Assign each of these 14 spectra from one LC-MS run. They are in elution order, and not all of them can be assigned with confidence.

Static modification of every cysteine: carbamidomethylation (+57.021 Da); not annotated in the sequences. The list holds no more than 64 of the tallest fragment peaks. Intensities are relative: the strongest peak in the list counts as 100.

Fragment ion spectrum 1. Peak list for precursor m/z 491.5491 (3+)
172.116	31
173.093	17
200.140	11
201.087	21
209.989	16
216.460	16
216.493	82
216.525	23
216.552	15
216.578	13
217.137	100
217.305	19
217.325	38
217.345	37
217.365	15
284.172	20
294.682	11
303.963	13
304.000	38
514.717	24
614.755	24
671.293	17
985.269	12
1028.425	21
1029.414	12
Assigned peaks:
284.172: y(2) +HK
671.293: y(5) +EEE
1028.425: y(8) +DNQ
514.717: y(8)++
614.755: y(10)++ +AE
217.137: a(2)
Leading candidate: MIAEDNQEEEHK (fairly high, 90%)

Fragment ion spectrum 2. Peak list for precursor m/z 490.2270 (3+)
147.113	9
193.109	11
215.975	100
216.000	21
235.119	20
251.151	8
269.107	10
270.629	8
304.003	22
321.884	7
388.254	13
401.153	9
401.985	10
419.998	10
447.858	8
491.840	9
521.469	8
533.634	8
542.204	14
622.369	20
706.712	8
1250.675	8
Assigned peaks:
147.113: y(1) +K
388.254: y(3) +LQ
622.369: y(5) +PH
269.107: b(2) +HM
542.204: b(5) +ADS
Leading candidate: HMADSM[+15.9949]GTPHLQK (fairly high, 90%)

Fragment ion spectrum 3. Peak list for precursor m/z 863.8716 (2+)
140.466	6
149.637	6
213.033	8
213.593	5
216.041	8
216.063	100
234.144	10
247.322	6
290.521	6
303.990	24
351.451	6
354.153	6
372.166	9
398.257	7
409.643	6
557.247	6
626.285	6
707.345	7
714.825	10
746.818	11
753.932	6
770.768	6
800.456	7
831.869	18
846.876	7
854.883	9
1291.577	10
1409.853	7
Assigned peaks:
234.144: y(2) +SK
707.345: y(6)
746.818: y(13)++
372.166: b(3) +FSH
557.247: b(5) +GQ
1291.577: y(12)-CH4SO
714.825: y(13)-CH4SO++
354.153: b(3)-H2O
831.869: precursor-CH4SO++
Leading candidate: FSHGQGM[+15.9949]MQMNDLSK (low, 45%) / FSHGQGMM[+15.9949]QMNDLSK (very low, 35%) / FSHGQGMMQM[+15.9949]NDLSK (very low, 10%)
The site of the modification is ambiguous.

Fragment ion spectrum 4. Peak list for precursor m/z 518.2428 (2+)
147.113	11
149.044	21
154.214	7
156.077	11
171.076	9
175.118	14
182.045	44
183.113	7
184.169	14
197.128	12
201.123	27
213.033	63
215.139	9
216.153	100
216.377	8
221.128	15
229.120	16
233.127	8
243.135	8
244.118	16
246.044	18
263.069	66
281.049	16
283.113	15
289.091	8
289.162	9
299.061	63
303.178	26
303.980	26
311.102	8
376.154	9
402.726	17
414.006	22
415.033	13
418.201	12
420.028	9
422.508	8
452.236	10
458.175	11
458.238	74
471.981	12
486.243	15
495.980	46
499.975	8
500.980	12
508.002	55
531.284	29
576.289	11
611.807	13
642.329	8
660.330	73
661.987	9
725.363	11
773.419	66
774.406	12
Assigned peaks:
175.118: y(1) +R
303.178: y(3) +AG
418.201: y(4) +D
531.284: y(5) +L
660.330: y(6) +E
773.419: y(7) +I
263.069: b(2) +DM[+15.9949]
376.154: b(3) +I
642.329: y(6)-H2O
486.243: precursor-CH4SO++
Leading candidate: DM[+15.9949]IELDAGR (high, 99%)

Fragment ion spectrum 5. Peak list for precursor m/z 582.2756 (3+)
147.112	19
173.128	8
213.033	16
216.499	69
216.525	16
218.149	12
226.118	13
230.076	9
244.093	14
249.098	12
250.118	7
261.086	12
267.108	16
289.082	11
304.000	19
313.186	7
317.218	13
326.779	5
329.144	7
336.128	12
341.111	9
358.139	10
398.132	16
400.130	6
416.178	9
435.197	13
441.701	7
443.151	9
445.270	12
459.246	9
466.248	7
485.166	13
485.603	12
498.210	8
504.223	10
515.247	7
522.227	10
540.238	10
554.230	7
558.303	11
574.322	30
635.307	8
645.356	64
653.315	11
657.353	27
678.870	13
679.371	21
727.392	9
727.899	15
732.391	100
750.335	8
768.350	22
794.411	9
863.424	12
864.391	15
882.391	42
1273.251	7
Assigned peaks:
147.112: y(1) +K
218.149: y(2) +A
317.218: y(3) +V
445.270: y(4) +Q
574.322: y(5) +E
645.356: y(6) +A
732.391: y(7) +S
863.424: y(8) +M
267.108: b(2) +EH
540.238: b(5) +SVS
653.315: b(6) +L
768.350: b(7) +D
882.391: b(8) +N
441.701: b(8)++
249.098: b(2)-H2O
336.128: b(3)-H2O
435.197: b(4)-H2O
522.227: b(5)-H2O
635.307: b(6)-H2O
750.335: b(7)-H2O
864.391: b(8)-H2O
498.210: b(9)-H2O++
230.076: int(DN)
329.144: int(AEQ)
416.178: int(SAEQ)
Leading candidate: EHSVSLDNMSAEQVAK (high, 99%)

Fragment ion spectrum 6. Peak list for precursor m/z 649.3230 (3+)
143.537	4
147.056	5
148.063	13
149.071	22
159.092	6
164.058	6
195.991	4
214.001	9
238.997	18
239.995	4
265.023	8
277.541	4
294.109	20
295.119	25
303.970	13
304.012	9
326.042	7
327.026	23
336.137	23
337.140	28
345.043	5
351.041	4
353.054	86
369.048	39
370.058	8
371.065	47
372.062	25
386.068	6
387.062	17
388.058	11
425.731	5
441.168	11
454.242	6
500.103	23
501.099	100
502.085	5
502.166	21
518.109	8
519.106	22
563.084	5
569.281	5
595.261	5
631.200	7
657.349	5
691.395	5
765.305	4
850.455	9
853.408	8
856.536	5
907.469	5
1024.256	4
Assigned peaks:
569.281: y(4)
850.455: y(7) +PAL
425.731: y(7)++
907.469: y(8) +G
454.242: y(8)++
853.408: b(8)
159.092: Imm-W
Leading candidate: NSVKPDPDWGPALQEHR (fairly high, 90%)

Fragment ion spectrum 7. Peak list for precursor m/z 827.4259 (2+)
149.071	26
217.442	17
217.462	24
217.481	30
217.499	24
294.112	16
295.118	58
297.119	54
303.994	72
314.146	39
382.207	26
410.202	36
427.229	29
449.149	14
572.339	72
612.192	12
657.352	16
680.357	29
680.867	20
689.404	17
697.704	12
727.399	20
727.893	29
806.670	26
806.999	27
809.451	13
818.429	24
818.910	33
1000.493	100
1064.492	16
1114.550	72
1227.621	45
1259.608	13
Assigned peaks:
572.339: y(5)
1000.493: y(9)
1227.621: y(11) +IN
314.146: b(3) +QGQ
427.229: b(4) +I
297.119: b(3)-NH3
410.202: b(4)-NH3
1064.492: b(10)-H2O
818.910: precursor-NH3++
Leading candidate: QGQIINPSEDPQLSK (fairly high, 90%)

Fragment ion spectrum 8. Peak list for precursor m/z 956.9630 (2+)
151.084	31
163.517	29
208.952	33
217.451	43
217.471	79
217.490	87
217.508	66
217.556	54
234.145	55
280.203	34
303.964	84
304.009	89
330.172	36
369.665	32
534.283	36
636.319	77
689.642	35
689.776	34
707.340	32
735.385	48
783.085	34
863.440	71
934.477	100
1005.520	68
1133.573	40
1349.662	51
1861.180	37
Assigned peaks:
234.145: y(2) +SK
636.319: y(6)
735.385: y(7) +V
863.440: y(8) +Q
934.477: y(9) +A
1005.520: y(10) +A
1133.573: y(11) +Q
1349.662: y(13) +TD
330.172: b(3) +LSE
Leading candidate: LSESFTDQAAQVTSDVSK (high, 99%)

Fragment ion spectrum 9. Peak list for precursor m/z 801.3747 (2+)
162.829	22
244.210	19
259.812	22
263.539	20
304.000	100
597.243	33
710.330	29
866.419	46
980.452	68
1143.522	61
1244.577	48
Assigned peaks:
597.243: y(4)
710.330: y(5) +I
866.419: y(7) +GV
980.452: y(8) +N
1143.522: y(9) +Y
1244.577: y(10) +T
Leading candidate: AGQTTYNGVIDCFR (fairly high, 90%)

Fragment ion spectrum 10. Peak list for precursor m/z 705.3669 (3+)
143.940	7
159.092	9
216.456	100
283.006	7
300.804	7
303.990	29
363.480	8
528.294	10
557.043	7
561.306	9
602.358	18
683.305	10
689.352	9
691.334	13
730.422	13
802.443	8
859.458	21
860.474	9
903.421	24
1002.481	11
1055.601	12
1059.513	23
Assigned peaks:
602.358: y(6)
730.422: y(7) +Q
859.458: y(8) +E
1055.601: y(10) +PV
528.294: y(10)++
691.334: b(5)
903.421: b(7) +PD
1002.481: b(8) +V
1059.513: b(9) +G
Leading candidate: LRYEEPDVGPVEQGVASLR (fairly high, 90%)

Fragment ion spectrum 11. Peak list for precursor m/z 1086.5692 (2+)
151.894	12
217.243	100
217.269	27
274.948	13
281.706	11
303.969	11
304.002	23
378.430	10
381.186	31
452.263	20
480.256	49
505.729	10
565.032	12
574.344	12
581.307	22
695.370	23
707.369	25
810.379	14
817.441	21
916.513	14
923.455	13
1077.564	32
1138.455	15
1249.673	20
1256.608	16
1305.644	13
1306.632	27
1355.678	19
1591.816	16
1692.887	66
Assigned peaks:
817.441: y(7)
916.513: y(8) +V
1249.673: y(11) +YGL
1591.816: y(15)
1692.887: y(16) +T
381.186: b(4)
480.256: b(5) +V
581.307: b(6) +T
810.379: b(9) +GGD
923.455: b(10) +I
1256.608: b(13) +YGL
1355.678: b(14) +V
452.263: a(5)
1077.564: precursor-H2O++
Leading candidate: VGSHVTGGDIYGLVNENSLIK (fairly high, 90%)

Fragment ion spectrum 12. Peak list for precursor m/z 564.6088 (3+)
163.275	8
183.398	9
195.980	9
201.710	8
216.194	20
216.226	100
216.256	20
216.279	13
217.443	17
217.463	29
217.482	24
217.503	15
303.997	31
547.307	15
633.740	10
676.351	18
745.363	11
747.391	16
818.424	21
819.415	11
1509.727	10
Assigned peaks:
547.307: y(5)
676.351: y(6) +E
747.391: y(7) +A
818.424: y(8) +A
745.363: b(8)
Leading candidate: GPDGLSAFEAAESEAIK (fairly high, 90%)

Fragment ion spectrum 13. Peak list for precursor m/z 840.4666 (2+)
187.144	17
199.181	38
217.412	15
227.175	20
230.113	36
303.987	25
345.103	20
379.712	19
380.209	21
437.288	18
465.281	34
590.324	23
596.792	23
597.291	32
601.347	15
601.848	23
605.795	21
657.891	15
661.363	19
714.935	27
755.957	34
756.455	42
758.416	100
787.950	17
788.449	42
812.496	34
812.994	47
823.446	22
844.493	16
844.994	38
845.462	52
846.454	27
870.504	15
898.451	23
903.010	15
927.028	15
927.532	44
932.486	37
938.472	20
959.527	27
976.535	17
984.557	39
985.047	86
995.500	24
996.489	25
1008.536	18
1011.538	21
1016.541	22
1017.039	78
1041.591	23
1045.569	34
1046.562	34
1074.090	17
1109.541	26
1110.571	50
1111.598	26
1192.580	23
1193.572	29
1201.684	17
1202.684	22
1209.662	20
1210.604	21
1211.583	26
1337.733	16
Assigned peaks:
898.451: y(8)
1011.538: y(9) +I
1209.662: y(11) +VV
1337.733: y(12) +Q
230.113: b(2) +TQ
927.532: b(8)-H2O
Leading candidate: TQLQVVIYAVETSTK (fairly high, 90%)

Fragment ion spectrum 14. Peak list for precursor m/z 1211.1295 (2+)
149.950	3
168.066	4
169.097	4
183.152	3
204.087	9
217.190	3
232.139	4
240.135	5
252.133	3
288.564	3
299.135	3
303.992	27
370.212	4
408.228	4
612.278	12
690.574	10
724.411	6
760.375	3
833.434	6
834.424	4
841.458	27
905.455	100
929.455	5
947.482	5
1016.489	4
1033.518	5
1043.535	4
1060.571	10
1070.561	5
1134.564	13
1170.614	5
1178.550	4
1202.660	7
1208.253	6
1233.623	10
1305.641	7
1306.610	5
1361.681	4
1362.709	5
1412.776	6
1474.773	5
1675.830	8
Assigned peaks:
408.228: y(3) +NFK
612.278: y(5) +GM[+15.9949]
905.455: y(8) +PPV
1033.518: y(9) +Q
1134.564: y(10) +T
1233.623: y(11) +V
1361.681: y(12) +Q
1474.773: y(13) +L
1675.830: y(15) +SN
833.434: b(8)
947.482: b(9) +N
1060.571: b(10) +L
841.458: y(8)-CH4SO
1016.489: y(9)-NH3
1070.561: y(10)-CH4SO
929.455: b(9)-H2O
1043.535: b(10)-NH3
1170.614: b(11)-H2O
Leading candidate: LLDFGSLSNLQVTQPPVGM[+15.9949]NFK (fairly high, 90%)

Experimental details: Source species: Danio rerio. Sample details: material: photoreceptor outer segments (retina); genotype: wild type sibling; time: adult, 5 months; extract: sucrose gradient enriched outer segments. The proteins had been digested by trypsin. Fragmentation: HCD; instrument: Q Exactive HF.